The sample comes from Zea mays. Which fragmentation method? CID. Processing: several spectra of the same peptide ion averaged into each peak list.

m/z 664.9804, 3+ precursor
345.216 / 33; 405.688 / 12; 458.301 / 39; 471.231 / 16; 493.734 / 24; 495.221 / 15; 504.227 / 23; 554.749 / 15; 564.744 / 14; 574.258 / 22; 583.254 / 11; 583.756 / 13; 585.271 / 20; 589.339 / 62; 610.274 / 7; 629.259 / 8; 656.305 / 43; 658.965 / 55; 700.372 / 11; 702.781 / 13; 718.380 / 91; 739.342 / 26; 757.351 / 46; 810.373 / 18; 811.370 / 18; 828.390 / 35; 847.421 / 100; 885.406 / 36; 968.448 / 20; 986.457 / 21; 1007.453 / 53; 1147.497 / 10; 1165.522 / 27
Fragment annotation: 345.216 is y(2) +K(ac)R | 458.301 is y(3) +I | 589.339 is y(4) +M | 718.380 is y(5) +E | 847.421 is y(6) +E | 1007.453 is y(7) +C(cam) | 504.227 is y(7)(2+) | 554.749 is y(8)(2+) +T | 1165.522 is y(9) +G | 583.254 is y(9)(2+) | 968.448 is y(16)(2+) | 471.231 is b(4) | 585.271 is b(5) +N | 656.305 is b(6) +A | 757.351 is b(7) +T | 828.390 is b(8) +A | 885.406 is b(9) +G | 986.457 is b(10) +T | 493.734 is b(10)(2+) | 702.781 is b(13)(2+) +C(cam)EE | 700.372 is y(5)-H2O | 495.221 is y(7)-H2O(2+) | 1147.497 is y(9)-H2O | 574.258 is y(9)-H2O(2+) | 610.274 is y(10)-NH3(2+) | 739.342 is b(7)-H2O | 810.373 is b(8)-H2O | 811.370 is b(8)-NH3 | 405.688 is b(8)-H2O(2+) | 564.744 is b(11)-H2O(2+) | 629.259 is b(12)-H2O(2+) | 658.965 is parent-H2O(3+) | 583.756 is y(9)(2+) 13C
Proposed sequence: GHYLNATAGTC(cam)EEMIK(ac)R
Estimated confidence: very strong
Modifications: carbamidomethylation on C11 and acetylation on K16
Molecular formula: C83H133N25O28S2
Calculated monoisotopic mass: 1991.9193 Da
Backbone bonds with an ion: 13 of 16
Order not fixed by the main ion series: H2-L4, K16-R17